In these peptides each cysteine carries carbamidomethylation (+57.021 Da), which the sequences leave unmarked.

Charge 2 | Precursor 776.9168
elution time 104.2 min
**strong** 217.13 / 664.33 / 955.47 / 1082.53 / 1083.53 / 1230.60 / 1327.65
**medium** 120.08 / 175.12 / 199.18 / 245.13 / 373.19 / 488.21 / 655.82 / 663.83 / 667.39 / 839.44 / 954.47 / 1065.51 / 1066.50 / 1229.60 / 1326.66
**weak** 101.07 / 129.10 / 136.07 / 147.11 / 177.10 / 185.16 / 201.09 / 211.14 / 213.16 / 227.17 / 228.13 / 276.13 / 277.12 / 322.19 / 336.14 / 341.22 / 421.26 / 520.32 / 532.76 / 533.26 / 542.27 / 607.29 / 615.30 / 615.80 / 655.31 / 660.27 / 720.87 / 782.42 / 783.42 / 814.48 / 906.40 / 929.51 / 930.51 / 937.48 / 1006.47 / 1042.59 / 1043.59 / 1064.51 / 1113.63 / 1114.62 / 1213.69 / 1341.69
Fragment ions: 175.12 = y1+ +R; 322.19 = y2+ +F; 421.26 = y3+ +V; 520.32 = y4+ +V; 667.39 = y5+ +F; 782.42 = y6+ +D; 839.44 = y7+ +G; 954.47 = y8+ +D; 1082.53 = y9+ +Q; 1229.60 = y10+ +F; 615.30 = y10++; 1326.66 = y11+ +P; 663.83 = y11++; 227.17 = b2+ +LL; 1064.51 = y9-H2O+; 1065.51 = y9-NH3+; 532.76 = y9-H2O++; 655.31 = y11-NH3++; 199.18 = a2+; 373.19 = internal-PFQ; 488.21 = internal-PFQD; 101.07 = immonium Q; 120.08 = immonium F; 615.80 = y10++ isotope
Putative IDs:
1. LLPFQDGDFVVFR, fairly confident
Calculated mass: 1551.8086 Da
Precursor mass error: +6.7 ppm
Explained intensity: 36%
Bond coverage: 11 of 12
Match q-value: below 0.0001
Protein's organism: Toxoplasma gondii

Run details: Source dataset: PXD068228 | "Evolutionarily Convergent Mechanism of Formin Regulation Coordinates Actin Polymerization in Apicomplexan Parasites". The sample analysed here came from Toxoplasma gondii ME49. Proteolysis: trypsin. The spectra were recorded on Orbitrap Eclipse.